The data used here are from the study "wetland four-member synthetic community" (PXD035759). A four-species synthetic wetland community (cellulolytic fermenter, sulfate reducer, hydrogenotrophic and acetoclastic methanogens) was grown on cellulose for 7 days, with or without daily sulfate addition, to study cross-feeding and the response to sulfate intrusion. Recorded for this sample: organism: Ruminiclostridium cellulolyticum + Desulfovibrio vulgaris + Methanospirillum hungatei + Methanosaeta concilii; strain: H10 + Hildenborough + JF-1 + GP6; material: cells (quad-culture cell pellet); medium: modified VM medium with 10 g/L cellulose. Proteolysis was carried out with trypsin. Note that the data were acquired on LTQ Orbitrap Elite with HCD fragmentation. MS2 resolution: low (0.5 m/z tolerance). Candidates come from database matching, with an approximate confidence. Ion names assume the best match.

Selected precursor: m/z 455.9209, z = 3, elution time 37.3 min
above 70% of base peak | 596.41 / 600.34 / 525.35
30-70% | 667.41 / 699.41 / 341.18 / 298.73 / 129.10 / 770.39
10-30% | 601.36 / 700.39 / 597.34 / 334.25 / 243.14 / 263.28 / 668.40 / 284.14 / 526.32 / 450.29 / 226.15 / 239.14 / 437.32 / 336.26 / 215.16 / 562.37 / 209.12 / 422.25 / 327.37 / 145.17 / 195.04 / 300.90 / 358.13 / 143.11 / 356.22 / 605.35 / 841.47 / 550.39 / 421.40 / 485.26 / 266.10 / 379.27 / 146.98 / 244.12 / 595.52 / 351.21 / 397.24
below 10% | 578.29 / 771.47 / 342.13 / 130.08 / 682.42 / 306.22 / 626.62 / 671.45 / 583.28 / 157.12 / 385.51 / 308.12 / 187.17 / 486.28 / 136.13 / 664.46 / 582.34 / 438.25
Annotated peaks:
y2 284.14
y3 341.18
y5 525.35
y6 596.41
y6^2 298.73
y7 667.41
y7^2 334.25
y11^2 562.37
y12^2 626.62
b2 243.14
b3 356.22
b4 485.26
b5 600.34
b5^2 300.90
b6 699.41
b7 770.39
b8 841.47
b8^2 421.40
y1-H2O 129.10
y4-NH3 437.32
b2-NH3 226.15
b5-H2O 582.34
b5-NH3 583.28
a2 215.16
y5 13C 526.32
y6 13C 597.34
b5 13C 601.36
y7 13C 668.40
b6 13C 700.39
b7 13C 771.47
Likeliest peptide: NKLEDVAAALGHK 0.99
Precursor mass error: -0.3 ppm | Explained intensity: 69% | Protein match: DUF2089 domain-containing protein (Ccel_0253, B8I560) | Location: 76-88 | Organism: Ruminiclostridium cellulolyticum | Neutral mass: 1364.741 Da | Residues whose order the peaks leave open: A9-L10, H12-K13